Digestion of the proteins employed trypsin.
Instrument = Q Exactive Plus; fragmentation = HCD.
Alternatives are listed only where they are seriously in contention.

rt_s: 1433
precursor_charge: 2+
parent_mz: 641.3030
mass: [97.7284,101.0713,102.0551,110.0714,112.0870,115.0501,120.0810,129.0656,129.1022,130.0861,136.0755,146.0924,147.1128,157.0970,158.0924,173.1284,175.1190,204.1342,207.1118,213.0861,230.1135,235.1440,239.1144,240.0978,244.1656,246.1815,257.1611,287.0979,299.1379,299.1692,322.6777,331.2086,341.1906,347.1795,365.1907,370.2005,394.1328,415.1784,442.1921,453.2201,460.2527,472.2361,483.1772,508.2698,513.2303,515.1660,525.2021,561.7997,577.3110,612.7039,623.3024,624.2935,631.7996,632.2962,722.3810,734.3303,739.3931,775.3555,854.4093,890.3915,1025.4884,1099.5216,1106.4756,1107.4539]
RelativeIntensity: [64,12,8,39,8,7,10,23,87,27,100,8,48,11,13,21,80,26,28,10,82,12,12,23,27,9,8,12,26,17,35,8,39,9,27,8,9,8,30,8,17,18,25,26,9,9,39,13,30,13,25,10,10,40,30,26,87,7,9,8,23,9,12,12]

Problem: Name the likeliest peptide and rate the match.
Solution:
#1 QQGGGDPGLMHGK [99%]

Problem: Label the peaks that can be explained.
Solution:
- a1, 101.0713
- H immonium, 110.0714
- y1-H2O, 129.1022
- y1-NH3, 130.0861
- y1, 147.1128
- y2, 204.1342
- b2-H2O, 239.1144
- b2-NH3, 240.0978
- internal GGGD, 287.0979
- y3, 341.1906
- y7 2+, 370.2005
- y4, 472.2361
- b6-H2O, 525.2021
- precursor-H2O 2+, 632.2962
- y7, 739.3931
- y8, 854.4093
- y11, 1025.4884